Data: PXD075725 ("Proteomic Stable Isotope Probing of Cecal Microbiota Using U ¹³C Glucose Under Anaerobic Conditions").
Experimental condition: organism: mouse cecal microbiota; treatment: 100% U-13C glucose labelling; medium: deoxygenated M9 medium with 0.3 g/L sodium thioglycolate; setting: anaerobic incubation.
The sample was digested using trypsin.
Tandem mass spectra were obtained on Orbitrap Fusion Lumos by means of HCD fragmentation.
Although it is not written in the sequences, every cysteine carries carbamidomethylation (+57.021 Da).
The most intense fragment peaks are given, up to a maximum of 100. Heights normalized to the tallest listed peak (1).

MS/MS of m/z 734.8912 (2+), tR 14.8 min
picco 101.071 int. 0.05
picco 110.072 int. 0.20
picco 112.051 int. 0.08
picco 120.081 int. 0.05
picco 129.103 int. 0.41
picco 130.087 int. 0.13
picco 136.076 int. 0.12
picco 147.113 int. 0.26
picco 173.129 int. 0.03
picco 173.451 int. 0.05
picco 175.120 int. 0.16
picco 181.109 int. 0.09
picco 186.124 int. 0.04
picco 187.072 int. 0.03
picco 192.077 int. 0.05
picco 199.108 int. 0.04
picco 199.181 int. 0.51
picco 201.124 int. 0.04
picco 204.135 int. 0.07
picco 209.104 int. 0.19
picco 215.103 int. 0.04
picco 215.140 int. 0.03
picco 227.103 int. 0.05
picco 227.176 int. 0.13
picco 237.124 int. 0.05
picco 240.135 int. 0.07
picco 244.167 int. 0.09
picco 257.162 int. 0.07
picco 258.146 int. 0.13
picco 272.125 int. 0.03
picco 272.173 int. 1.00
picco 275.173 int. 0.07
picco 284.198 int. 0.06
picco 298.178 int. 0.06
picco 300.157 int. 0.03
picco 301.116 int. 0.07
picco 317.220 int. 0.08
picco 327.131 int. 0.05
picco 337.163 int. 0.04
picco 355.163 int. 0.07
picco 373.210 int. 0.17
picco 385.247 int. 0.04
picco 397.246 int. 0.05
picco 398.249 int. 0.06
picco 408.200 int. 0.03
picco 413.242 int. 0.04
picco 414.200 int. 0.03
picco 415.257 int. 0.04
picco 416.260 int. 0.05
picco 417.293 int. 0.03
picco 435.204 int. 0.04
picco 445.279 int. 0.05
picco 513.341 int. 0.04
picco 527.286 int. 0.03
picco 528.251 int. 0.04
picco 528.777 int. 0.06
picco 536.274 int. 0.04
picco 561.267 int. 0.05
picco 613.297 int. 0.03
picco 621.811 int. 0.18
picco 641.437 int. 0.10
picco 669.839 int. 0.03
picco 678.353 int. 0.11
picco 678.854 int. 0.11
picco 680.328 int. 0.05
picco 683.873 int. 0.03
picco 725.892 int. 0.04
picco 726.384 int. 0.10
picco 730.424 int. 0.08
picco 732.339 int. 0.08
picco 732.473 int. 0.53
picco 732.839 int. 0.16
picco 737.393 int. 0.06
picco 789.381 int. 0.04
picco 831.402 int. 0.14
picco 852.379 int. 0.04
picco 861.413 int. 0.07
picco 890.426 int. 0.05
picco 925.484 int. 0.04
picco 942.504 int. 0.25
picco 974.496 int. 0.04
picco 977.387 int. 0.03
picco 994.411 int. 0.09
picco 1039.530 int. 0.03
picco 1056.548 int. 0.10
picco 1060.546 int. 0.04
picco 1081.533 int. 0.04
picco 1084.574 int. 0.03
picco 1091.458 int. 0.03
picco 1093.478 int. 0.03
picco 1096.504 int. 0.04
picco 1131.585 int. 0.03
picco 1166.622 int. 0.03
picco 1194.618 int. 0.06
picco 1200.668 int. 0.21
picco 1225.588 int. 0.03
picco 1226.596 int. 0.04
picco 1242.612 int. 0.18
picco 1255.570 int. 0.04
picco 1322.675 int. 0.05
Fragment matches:
immonium Q: 101.07
y_1-H2O: 129.10
y_1-NH3: 130.09
y_1: 147.11
a_2: 199.18
b_2: 227.18
y_2-H2O: 257.16
y_2-NH3: 258.15
y_2: 275.17
b_3: 284.20
int. IGE: 300.16
int. GEN: 301.12
int. NPD: 327.13
a_4: 385.25
b_4: 413.24
int. IGEN: 414.20
y_4: 445.28
b_5: 527.29
y_9++: 528.78
y_11-NH3++: 613.30
y_11++: 621.81
y_12-NH3++: 669.84
y_12++: 678.35
y_12++ isotope: 678.85
prec-H2O++: 725.89
prec-NH3++: 726.38
y_6: 730.42
y_8-NH3: 925.48
y_8: 942.50
y_9-NH3: 1039.53
y_9: 1056.55
b_10: 1081.53
a_11: 1166.62
b_11: 1194.62
y_11-NH3: 1225.59
y_11-NH3 isotope: 1226.60
y_11: 1242.61
b_12: 1322.68
Rank 1: LIGENPDREGLQK (prob. 0.99)
Chemical formula: C62H105N19O22; Intensity explained: 41%; Order not fixed by the main ion series: P6-D7, R8-E9